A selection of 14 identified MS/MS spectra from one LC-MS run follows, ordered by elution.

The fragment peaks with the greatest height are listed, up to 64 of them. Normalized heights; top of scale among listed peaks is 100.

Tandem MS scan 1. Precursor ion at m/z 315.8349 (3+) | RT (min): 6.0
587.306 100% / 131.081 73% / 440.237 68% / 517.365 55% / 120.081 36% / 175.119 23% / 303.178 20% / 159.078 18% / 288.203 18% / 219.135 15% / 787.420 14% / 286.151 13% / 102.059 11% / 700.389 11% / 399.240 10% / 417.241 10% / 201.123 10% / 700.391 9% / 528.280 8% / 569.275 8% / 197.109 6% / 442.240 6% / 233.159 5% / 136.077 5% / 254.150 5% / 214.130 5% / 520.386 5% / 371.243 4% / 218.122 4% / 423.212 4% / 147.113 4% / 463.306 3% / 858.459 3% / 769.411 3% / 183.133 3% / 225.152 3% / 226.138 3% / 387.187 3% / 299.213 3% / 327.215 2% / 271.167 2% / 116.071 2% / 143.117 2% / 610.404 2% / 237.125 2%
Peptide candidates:
1. SASLFHQR	0.99
Modified residues: none
Elemental formula: C41H64N14O12
Explained intensity: 64%
Backbone bonds with an ion: 7 of 7
Peak assignments:
* 120.081 = Imm-F
* 131.081 = a2+
* 159.078 = b2+
* 175.119 = y1+
* 201.123 = internal SL
* 286.151 = y2-NH3+
* 303.178 = y2+
* 423.212 = y3-NH3+
* 440.237 = y3+
* 587.306 = y4+
* 700.389 = y5+
* 769.411 = y6-H2O+
* 787.420 = y6+
* 858.459 = y7+

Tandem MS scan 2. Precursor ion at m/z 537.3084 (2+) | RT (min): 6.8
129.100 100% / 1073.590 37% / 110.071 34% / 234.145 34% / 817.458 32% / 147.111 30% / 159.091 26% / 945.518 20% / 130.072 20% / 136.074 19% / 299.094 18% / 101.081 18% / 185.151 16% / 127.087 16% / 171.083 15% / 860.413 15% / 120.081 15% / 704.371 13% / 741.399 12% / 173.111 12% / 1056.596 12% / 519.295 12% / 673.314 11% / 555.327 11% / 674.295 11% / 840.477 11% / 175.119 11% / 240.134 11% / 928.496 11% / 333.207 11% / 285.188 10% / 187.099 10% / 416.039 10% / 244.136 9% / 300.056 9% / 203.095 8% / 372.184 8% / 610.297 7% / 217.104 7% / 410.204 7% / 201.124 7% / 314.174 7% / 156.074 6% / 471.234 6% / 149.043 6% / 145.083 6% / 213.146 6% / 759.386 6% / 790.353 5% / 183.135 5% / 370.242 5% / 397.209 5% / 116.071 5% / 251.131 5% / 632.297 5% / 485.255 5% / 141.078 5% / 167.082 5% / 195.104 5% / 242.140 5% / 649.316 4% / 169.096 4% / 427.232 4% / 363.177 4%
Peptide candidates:
1. KQINAWVSK	0.99
Modified residues: none
Elemental formula: C49H80N14O13
Explained intensity: 30%
Backbone bonds with an ion: 7 of 8
Peak assignments:
* 147.111 = y1+
* 159.091 = Imm-W
* 234.145 = y2+
* 240.134 = b2-NH3+
* 333.207 = y3+
* 370.242 = b3+
* 427.232 = internal QINA
* 471.234 = internal NAWV
* 519.295 = y4+
* 555.327 = b5+
* 704.371 = y6+
* 741.399 = b6+
* 817.458 = y7+
* 840.477 = b7+
* 928.496 = y8-NH3+
* 945.518 = y8+

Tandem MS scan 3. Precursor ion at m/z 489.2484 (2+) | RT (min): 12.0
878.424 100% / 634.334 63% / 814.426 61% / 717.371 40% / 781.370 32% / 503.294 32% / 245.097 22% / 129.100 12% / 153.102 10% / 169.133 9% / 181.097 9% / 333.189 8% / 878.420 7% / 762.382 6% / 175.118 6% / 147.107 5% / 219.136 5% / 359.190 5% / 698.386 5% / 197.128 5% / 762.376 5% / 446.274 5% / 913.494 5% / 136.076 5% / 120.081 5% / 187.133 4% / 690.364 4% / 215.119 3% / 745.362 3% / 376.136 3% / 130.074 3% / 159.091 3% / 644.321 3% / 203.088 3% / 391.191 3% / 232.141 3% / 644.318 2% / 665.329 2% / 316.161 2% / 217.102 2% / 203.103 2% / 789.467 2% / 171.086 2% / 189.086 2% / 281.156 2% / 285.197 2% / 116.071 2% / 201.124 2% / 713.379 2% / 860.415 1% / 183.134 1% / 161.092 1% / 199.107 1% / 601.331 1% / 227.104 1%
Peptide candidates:
1. VPM[+15.9949]MGITGR	0.98
Modified residues: oxidation on M3
Elemental formula: C40H72N12O12S2
Explained intensity: 75%
Backbone bonds with an ion: 8 of 8
Peak assignments:
* 169.133 = a2+
* 175.118 = y1+
* 197.128 = b2+
* 217.102 = internal PM[+15.9949]-CO
* 232.141 = y2+
* 245.097 = internal PM[+15.9949]
* 316.161 = y3-NH3+
* 333.189 = y3+
* 359.190 = y7-CH4SO++
* 376.136 = internal PM[+15.9949]M
* 391.191 = y7++
* 446.274 = y4+
* 503.294 = y5+
* 634.334 = y6+
* 717.371 = y7-CH4SO+
* 781.370 = y7+
* 814.426 = y8-CH4SO+
* 860.415 = y8-H2O+
* 878.424 = y8+

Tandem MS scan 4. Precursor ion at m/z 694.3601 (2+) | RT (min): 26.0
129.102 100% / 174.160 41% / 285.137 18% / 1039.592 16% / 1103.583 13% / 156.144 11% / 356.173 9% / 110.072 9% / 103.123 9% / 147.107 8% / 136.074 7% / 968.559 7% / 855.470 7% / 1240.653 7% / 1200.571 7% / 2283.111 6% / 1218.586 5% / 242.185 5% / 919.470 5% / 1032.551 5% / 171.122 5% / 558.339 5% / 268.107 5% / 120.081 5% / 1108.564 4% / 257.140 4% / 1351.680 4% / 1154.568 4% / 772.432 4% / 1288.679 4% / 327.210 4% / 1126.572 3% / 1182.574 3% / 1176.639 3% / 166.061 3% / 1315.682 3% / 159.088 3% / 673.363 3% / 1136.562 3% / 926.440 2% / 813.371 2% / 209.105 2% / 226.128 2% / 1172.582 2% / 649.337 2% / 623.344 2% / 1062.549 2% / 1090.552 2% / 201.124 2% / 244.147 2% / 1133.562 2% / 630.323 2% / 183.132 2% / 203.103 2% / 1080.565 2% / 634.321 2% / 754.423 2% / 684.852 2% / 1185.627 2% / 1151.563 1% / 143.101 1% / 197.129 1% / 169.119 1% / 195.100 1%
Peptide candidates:
1. FHAIM[+15.9949]VDNGVLR	0.99
Modified residues: oxidation on M5
Elemental formula: C61H98N18O17S
Explained intensity: 29%
Backbone bonds with an ion: 7 of 11
Peak assignments:
* 110.072 = Imm-H
* 120.081 = Imm-F
* 257.140 = a2+
* 285.137 = b2+
* 356.173 = b3+
* 558.339 = y5+
* 673.363 = y6+
* 754.423 = y7-H2O+
* 772.432 = y7+
* 855.470 = y8-CH4SO+
* 919.470 = y8+
* 968.559 = y9-CH4SO+
* 1032.551 = y9+
* 1039.592 = y10-CH4SO+
* 1103.583 = y10+
* 1240.653 = y11+

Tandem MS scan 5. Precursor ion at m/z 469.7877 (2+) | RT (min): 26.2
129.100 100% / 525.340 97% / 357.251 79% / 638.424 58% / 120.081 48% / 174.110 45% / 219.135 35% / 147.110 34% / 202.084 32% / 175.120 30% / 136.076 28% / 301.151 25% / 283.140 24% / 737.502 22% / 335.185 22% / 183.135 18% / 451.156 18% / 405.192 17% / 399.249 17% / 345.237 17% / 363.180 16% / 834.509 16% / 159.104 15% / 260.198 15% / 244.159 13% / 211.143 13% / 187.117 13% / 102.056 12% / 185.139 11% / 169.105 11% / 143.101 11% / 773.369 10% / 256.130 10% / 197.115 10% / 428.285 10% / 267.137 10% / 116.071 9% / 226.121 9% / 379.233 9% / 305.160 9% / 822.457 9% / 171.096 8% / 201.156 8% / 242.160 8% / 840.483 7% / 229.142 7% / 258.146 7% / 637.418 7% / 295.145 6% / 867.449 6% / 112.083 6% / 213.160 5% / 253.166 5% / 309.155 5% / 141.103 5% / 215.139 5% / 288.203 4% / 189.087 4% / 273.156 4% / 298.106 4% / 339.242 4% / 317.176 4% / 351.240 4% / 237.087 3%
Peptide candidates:
1. NSVLPAPLK	0.99
Modified residues: none
Elemental formula: C43H75N11O12
Explained intensity: 33%
Backbone bonds with an ion: 6 of 8
Peak assignments:
* 202.084 = b2+
* 260.198 = y2+
* 273.156 = a3+
* 283.140 = b3-H2O+
* 301.151 = b3+
* 339.242 = y3-H2O+
* 357.251 = y3+
* 379.233 = internal LPAP
* 428.285 = y4+
* 525.340 = y5+
* 638.424 = y6+
* 737.502 = y7+

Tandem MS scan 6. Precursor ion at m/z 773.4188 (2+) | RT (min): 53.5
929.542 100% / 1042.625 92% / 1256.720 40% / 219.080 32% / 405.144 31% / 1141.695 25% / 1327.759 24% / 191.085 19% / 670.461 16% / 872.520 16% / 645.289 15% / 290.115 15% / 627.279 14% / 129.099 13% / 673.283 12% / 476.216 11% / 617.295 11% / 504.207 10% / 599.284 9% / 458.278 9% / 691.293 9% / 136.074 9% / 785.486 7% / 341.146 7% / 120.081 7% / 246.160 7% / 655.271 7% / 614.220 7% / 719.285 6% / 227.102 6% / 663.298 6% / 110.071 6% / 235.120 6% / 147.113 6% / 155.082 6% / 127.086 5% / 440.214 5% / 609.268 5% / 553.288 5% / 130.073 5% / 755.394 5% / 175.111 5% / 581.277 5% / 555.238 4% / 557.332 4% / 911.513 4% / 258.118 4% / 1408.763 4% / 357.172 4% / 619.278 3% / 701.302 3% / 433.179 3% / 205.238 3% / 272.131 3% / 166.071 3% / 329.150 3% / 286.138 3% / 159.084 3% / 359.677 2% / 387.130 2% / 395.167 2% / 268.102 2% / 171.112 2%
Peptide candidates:
1. M[+15.9949]AADVLGSDLVLVAR	0.99
Modified residues: oxidation on M1
Elemental formula: C66H116N18O22S
Explained intensity: 68%
Backbone bonds with an ion: 8 of 14
Peak assignments:
* 155.082 = b2-CH4SO+
* 171.112 = internal LG
* 191.085 = a2+
* 219.080 = b2+
* 286.138 = internal ADV
* 290.115 = b3+
* 341.146 = b4-CH4SO+
* 387.130 = b4-H2O+
* 405.144 = b4+
* 440.214 = b5-CH4SO+
* 476.216 = a5+
* 504.207 = b5+
* 599.284 = b6-H2O+
* 617.295 = b6+
* 670.461 = y6+
* 785.486 = y7+
* 872.520 = y8+
* 929.542 = y9+
* 1042.625 = y10+
* 1141.695 = y11+
* 1256.720 = y12+
* 1327.759 = y13+

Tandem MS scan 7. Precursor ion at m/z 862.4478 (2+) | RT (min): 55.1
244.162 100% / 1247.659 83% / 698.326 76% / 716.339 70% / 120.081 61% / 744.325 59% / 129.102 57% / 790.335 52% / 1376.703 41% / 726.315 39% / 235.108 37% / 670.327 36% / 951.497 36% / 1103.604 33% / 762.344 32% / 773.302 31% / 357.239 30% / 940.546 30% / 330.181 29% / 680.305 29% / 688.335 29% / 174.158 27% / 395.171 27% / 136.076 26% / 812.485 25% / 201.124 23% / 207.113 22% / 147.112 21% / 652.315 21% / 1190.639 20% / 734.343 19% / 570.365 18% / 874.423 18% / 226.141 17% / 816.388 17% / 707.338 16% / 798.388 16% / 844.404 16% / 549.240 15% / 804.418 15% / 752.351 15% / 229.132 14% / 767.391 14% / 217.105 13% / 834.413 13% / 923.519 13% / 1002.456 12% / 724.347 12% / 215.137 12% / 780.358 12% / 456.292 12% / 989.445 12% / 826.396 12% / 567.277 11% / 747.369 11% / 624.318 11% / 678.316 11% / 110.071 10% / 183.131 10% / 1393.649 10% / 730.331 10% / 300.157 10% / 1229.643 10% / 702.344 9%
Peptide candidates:
1. FSIEGSYQLENVLPK	0.99
Modified residues: none
Elemental formula: C79H122N18O25
Explained intensity: 39%
Backbone bonds with an ion: 10 of 14
Peak assignments:
* 120.081 = Imm-F
* 129.102 = y1-H2O+
* 136.076 = Imm-Y
* 147.112 = y1+
* 207.113 = a2+
* 235.108 = b2+
* 244.162 = y2+
* 300.157 = internal IEG
* 330.181 = b3-H2O+
* 570.365 = y5+
* 812.485 = y7+
* 923.519 = y8-NH3+
* 940.546 = y8+
* 1103.604 = y9+
* 1190.639 = y10+
* 1229.643 = y11-H2O+
* 1247.659 = y11+
* 1376.703 = y12+

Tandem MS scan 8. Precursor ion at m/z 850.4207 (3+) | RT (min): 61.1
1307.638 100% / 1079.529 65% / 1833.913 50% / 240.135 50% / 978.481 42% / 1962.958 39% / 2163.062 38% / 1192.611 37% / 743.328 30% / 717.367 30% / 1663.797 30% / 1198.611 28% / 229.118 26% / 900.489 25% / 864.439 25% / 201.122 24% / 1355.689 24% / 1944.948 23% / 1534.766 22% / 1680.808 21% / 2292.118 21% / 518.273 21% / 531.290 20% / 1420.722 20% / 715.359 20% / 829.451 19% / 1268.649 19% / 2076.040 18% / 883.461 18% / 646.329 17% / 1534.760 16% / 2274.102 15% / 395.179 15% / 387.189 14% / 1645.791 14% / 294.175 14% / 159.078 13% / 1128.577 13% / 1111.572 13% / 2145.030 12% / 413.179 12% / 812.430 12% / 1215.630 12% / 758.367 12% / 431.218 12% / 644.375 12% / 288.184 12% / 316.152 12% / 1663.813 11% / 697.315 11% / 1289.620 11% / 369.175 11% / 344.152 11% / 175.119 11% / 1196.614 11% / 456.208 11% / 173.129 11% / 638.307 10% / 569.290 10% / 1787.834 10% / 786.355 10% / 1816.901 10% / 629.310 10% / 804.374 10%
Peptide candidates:
1. GTVESLEGLENIDLTNFAQSHFK	0.99
Modified residues: none
Elemental formula: C112H173N29O39
Explained intensity: 62%
Backbone bonds with an ion: 17 of 22
Peak assignments:
* 159.078 = b2+
* 173.129 = internal TV-CO
* 201.122 = internal TV
* 229.118 = internal VE
* 240.135 = b3-H2O+
* 316.152 = internal VES
* 369.175 = b4-H2O+
* 387.189 = b4+
* 456.208 = b5-H2O+
* 518.273 = y4+
* 569.290 = b6-H2O+
* 629.310 = y5-NH3+
* 646.329 = y5+
* 717.367 = y6+
* 864.439 = y7+
* 978.481 = y8+
* 1079.529 = y9+
* 1192.611 = y10+
* 1289.620 = y11-H2O+
* 1307.638 = y11+
* 1420.722 = y12+
* 1534.766 = y13+
* 1645.791 = y14-H2O+
* 1663.813 = y14+
* 1816.901 = y16-NH3+
* 1833.913 = y16+
* 1944.948 = y17-H2O+
* 1962.958 = y17+
* 2076.040 = y18+
* 2163.062 = y19+
* 2274.102 = y20-H2O+
* 2292.118 = y20+

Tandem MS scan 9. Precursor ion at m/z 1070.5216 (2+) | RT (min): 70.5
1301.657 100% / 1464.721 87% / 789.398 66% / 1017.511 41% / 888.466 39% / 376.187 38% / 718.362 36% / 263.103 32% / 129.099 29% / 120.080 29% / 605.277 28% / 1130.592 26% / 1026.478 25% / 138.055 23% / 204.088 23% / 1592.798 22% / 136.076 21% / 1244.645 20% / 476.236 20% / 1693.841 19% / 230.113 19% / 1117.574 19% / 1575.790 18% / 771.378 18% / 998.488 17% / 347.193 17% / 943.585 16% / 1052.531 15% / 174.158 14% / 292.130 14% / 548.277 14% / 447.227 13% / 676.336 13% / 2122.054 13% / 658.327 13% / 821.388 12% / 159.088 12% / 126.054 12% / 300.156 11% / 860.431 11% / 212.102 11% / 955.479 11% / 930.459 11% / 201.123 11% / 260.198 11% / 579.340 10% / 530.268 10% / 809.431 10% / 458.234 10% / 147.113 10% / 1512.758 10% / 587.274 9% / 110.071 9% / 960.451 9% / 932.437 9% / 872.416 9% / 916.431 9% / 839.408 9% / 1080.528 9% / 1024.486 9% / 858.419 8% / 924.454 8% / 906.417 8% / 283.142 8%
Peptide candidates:
1. FDLATQYGNLEVALEEAEK	0.99
Modified residues: none
Elemental formula: C95H146N22O34
Explained intensity: 67%
Backbone bonds with an ion: 16 of 18
Peak assignments:
* 120.080 = Imm-F
* 136.076 = Imm-Y
* 147.113 = y1+
* 212.102 = internal TQ-H2O
* 230.113 = internal TQ
* 263.103 = b2+
* 292.130 = internal QY
* 300.156 = internal DLA
* 347.193 = y3+
* 376.187 = b3+
* 447.227 = b4+
* 476.236 = y4+
* 530.268 = b5-H2O+
* 548.277 = b5+
* 587.274 = y5-H2O+
* 605.277 = y5+
* 658.327 = b6-H2O+
* 676.336 = b6+
* 718.362 = y6+
* 771.378 = y7-H2O+
* 789.398 = y7+
* 821.388 = b7-H2O+
* 839.408 = b7+
* 888.466 = y8+
* 930.459 = y17-H2O++
* 1017.511 = y9+
* 1130.592 = y10+
* 1244.645 = y11+
* 1301.657 = y12+
* 1464.721 = y13+
* 1592.798 = y14+
* 1693.841 = y15+

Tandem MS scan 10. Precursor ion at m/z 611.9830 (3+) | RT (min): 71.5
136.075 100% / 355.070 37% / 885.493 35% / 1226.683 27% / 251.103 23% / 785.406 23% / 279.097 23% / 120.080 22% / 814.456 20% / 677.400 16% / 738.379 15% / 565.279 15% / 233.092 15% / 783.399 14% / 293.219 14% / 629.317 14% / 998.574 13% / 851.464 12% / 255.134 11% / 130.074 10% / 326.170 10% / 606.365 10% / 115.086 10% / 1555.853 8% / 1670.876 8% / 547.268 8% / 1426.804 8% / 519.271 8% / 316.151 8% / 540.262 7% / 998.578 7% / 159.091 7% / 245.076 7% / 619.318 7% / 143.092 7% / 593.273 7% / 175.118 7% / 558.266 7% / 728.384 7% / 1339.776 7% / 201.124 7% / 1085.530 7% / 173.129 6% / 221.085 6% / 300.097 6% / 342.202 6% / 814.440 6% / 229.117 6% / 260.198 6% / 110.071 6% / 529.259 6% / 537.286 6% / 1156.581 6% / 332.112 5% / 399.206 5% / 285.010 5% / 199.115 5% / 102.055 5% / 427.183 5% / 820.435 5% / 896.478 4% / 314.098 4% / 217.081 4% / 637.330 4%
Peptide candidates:
1. YDESIDLIAHAAGAFLK	0.99
Modified residues: none
Elemental formula: C84H128N20O26
Explained intensity: 50%
Backbone bonds with an ion: 11 of 16
Peak assignments:
* 102.055 = Imm-E
* 110.071 = Imm-H
* 120.080 = Imm-F
* 136.075 = Imm-Y
* 173.129 = internal SI-CO
* 201.124 = internal SI
* 217.081 = internal ES
* 229.117 = internal ID
* 245.076 = internal DE
* 251.103 = a2+
* 260.198 = y2+
* 279.097 = b2+
* 316.151 = internal SID
* 342.202 = internal IDL
* 606.365 = y6+
* 677.400 = y7+
* 814.456 = y8+
* 885.493 = y9+
* 998.578 = y10+
* 1226.683 = y12+
* 1339.776 = y13+
* 1426.804 = y14+
* 1555.853 = y15+
* 1670.876 = y16+
Probably co-isolated: AANDSFAANWGVMVSHR [z=3] - y1+ 175.118, y5+ 629.317, y6+ 728.384, y7+ 785.406, y9+ 1085.530

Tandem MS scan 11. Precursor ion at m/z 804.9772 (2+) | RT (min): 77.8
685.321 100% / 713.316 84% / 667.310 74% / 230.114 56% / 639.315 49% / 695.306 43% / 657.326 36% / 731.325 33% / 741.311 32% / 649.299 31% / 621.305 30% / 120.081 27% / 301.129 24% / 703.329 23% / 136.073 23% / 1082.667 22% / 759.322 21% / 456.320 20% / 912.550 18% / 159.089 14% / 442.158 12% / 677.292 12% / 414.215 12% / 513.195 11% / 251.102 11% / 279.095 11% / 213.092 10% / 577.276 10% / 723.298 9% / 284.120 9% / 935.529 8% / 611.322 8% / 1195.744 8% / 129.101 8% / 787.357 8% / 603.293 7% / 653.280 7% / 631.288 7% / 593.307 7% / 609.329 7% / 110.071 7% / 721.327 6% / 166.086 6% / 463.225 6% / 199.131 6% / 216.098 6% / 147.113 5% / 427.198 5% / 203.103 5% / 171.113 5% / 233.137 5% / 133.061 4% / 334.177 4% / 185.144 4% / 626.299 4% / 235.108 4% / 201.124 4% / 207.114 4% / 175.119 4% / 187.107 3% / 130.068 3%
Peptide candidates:
1. WNLLGIVSAAQPIVK	0.90
Modified residues: none
Elemental formula: C76H125N19O19
Explained intensity: 13%
Backbone bonds with an ion: 6 of 14
Peak assignments:
* 129.101 = y1-H2O+
* 147.113 = y1+
* 159.089 = Imm-W
* 301.129 = b2+
* 414.215 = b3+
* 456.320 = y4+
* 912.550 = y9+
* 1082.667 = y11+
* 1195.744 = y12+

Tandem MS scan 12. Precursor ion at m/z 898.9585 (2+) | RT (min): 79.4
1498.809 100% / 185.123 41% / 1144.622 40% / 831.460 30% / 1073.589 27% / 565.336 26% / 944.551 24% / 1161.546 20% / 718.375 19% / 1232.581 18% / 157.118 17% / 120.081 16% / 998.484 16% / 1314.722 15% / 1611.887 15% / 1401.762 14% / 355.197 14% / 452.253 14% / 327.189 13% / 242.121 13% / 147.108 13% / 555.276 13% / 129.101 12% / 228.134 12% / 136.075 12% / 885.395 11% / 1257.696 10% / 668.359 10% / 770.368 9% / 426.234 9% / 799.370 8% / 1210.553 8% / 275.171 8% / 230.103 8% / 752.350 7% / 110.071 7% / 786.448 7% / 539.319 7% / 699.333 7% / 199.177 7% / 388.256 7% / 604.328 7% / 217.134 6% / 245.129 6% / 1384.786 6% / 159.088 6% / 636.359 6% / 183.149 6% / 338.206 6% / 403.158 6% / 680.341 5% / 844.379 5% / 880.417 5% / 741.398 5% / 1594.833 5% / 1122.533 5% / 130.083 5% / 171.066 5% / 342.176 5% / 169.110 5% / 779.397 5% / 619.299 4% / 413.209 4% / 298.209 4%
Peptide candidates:
1. [-17.0265]-QLLNLAYLDATNSSYK	0.99
Modified residues: cyclisation to pyroglutamate on the N-terminus
Elemental formula: C81H125N19O27
Explained intensity: 19%
Backbone bonds with an ion: 8 of 15
Peak assignments:
* 129.101 = y1-H2O+
* 136.075 = Imm-Y
* 338.206 = b3+
* 452.253 = b4+
* 565.336 = b5+
* 699.333 = y6+
* 770.368 = y7+
* 885.395 = y8+
* 998.484 = y9+
* 1161.546 = y10+
* 1232.581 = y11+

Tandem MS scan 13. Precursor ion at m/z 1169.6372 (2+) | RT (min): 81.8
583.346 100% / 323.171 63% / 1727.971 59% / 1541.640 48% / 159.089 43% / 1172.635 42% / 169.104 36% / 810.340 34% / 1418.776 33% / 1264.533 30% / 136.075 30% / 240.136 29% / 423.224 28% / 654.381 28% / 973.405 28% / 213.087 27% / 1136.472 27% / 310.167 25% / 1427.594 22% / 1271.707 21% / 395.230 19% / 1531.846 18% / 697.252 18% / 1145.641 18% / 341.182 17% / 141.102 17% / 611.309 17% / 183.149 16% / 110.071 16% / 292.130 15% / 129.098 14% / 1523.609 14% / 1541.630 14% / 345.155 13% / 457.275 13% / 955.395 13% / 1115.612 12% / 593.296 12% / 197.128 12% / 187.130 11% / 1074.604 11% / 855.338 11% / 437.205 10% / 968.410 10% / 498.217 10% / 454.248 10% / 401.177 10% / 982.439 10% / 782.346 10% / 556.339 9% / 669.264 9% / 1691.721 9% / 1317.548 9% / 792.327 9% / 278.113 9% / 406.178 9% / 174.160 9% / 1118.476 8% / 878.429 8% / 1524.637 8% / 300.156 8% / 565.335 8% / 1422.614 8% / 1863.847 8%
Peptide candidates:
1. TSPDPIPVIFVGGGSFIAPPELK	0.90
Modified residues: none
Elemental formula: C111H172N24O31
Explained intensity: 32%
Backbone bonds with an ion: 9 of 22
Peak assignments:
* 292.130 = internal GSF
* 423.224 = internal PDPI
* 498.217 = b5+
* 565.335 = y5-H2O+
* 583.346 = y5+
* 593.296 = b6-H2O+
* 611.309 = b6+
* 654.381 = y6+
* 1115.612 = y11+
* 1172.635 = y12+
* 1271.707 = y13+
* 1418.776 = y14+
* 1531.846 = y15+
* 1727.971 = y17+

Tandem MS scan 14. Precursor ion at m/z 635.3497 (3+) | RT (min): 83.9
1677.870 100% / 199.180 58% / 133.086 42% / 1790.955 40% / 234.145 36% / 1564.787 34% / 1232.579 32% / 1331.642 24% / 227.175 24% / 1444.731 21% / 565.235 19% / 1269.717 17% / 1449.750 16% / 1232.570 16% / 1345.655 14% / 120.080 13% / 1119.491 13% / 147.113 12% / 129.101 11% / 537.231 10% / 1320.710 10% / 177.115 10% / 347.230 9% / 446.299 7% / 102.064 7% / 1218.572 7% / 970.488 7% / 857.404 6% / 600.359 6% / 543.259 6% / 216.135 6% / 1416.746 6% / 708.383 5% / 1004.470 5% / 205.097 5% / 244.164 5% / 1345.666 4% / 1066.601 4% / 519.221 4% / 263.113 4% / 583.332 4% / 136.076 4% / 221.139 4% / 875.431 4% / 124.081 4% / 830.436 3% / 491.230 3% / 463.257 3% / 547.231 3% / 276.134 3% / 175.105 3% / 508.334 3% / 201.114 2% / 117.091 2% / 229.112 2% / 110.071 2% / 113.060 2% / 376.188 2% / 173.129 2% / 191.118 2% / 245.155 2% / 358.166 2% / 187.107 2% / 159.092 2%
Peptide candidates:
1. ILIDEVRDEIFDVISK	0.99
Modified residues: none
Elemental formula: C86H142N20O28
Explained intensity: 52%
Backbone bonds with an ion: 9 of 15
Peak assignments:
* 120.080 = Imm-F
* 129.101 = y1-H2O+
* 147.113 = y1+
* 199.180 = a2+
* 216.135 = y2-H2O+
* 227.175 = b2+
* 234.145 = y2+
* 347.230 = y3+
* 376.188 = internal IFD
* 446.299 = y4+
* 830.436 = y14-H2O++
* 1320.710 = y11+
* 1449.750 = y12+
* 1564.787 = y13+
* 1677.870 = y14+
* 1790.955 = y15+

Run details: The digestion used trypsin.